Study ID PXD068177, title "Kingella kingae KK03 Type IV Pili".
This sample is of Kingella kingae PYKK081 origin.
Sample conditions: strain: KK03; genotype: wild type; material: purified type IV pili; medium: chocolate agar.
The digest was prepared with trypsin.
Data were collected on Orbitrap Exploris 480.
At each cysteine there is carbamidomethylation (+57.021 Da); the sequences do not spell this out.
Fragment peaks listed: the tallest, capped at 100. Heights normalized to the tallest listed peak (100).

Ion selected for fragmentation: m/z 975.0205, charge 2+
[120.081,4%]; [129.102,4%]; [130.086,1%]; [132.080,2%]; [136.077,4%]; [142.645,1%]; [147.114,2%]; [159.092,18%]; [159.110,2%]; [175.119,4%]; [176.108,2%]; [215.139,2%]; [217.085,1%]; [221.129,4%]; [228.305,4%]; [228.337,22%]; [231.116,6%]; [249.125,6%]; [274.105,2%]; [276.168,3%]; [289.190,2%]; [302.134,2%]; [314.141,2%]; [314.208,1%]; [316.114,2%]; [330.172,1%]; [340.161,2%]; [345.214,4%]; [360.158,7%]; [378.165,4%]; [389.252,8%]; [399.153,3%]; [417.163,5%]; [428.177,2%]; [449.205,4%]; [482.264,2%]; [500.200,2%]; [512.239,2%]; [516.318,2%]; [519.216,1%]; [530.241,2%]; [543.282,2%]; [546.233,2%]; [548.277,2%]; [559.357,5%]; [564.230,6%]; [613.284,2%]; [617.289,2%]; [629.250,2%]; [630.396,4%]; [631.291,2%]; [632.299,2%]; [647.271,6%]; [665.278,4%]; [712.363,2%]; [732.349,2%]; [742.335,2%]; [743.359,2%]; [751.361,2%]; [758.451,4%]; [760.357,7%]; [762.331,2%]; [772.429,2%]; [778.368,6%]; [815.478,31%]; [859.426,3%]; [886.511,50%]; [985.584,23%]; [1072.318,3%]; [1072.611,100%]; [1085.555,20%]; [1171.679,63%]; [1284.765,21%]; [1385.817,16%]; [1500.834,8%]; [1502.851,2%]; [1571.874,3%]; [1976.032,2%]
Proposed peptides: {"FTEADTLVSVAGQAGILTR": "99%"}
Mods: none
Formula: C85H141N23O29
Monoisotopic mass: 1948.0266 Da
Cleavages seen: 16 of 18
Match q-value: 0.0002
Stretches of unproven order: F1-T2, G15-I16
Explained peaks: 175.119 is y1 | 276.168 is y2 | 389.252 is y3 | 559.357 is y5 | 630.396 is y6 | 758.451 is y7 | 815.478 is y8 | 886.511 is y9 | 985.584 is y10 | 1072.611 is y11 | 1171.679 is y12 | 1284.765 is y13 | 1385.817 is y14 | 1500.834 is y15 | 1571.874 is y16 | 249.125 is b2 | 378.165 is b3 | 449.205 is b4 | 564.230 is b5 | 665.278 is b6 | 778.368 is b7 | 231.116 is b2-H2O | 360.158 is b3-H2O | 647.271 is b6-H2O | 760.357 is b7-H2O | 859.426 is b8-H2O | 221.129 is a2 | 215.139 is internal TL | 302.134 is internal TEA | 314.208 is internal TLV | 316.114 is internal EAD | 417.163 is internal TEAD | 120.081 is immonium F